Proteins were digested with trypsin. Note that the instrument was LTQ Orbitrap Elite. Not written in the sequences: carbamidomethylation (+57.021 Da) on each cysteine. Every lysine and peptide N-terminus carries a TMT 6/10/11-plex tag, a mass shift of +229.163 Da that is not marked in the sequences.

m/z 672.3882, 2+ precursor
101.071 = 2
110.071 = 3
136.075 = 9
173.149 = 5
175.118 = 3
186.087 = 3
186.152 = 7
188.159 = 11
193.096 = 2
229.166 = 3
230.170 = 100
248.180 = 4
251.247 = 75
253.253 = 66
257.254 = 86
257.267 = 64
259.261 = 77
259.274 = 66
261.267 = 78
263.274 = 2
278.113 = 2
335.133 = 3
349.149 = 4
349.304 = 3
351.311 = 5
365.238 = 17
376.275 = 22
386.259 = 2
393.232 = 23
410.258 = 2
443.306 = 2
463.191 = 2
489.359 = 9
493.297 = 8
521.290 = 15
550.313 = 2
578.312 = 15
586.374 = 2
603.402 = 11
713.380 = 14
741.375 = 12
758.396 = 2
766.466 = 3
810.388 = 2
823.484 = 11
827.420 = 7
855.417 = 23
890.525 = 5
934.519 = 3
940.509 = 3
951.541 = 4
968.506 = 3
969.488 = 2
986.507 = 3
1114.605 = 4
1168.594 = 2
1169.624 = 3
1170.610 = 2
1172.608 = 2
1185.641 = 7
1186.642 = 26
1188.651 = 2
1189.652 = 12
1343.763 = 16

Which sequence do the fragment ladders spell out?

Precursor: m/z 672.3882; charge: 2+; neutral mass: 1342.762 Da.

The y ladder begins at 19.018 (water plus a proton) and is read from the C-terminus:
y1 376.275: +357.257 = K(+229.16)
y2 489.359: +113.084 = L/I
y3 603.402: +114.043 = N
y4 766.466: +163.064 = Y
y5 823.484: +57.018 = G
y6 951.541: +128.057 = Q
Gap between the last y ion and the whole peptide (MH+): 392.23 = Y with the terminal +229.16

Stepping through the b ions from the N-terminus, beginning from a proton (1.007):
b1 393.232: +392.225 = Y with the terminal +229.16
b2 521.290: +128.058 = Q
b3 578.312: +57.022 = G
b4 741.375: +163.063 = Y
b5 855.417: +114.042 = N
b6 968.506: +113.089 = L/I
Step from the final b ion to the whole peptide (MH+ - H2O): 357.25 = K(+229.16)

Peptide: YQGYNIK | calculated mass: 1342.765 Da. The steps do not tell L from I, so the letters chosen there are not shown by the ladders.

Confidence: very strong, 99%
Assigned peaks:
101.07,imm Q
136.08,imm Y
230.17,tag ion
365.24,a1
376.28,y1
393.23,b1
489.36,y2
493.30,a2
521.29,b2
550.31,a3
578.31,b3
586.37,y3-NH3
603.40,y3
713.38,a4
741.38,b4
766.47,y4
823.48,y5
827.42,a5
855.42,b5
934.52,y6-NH3
940.51,a6
951.54,y6
968.51,b6
1343.76,p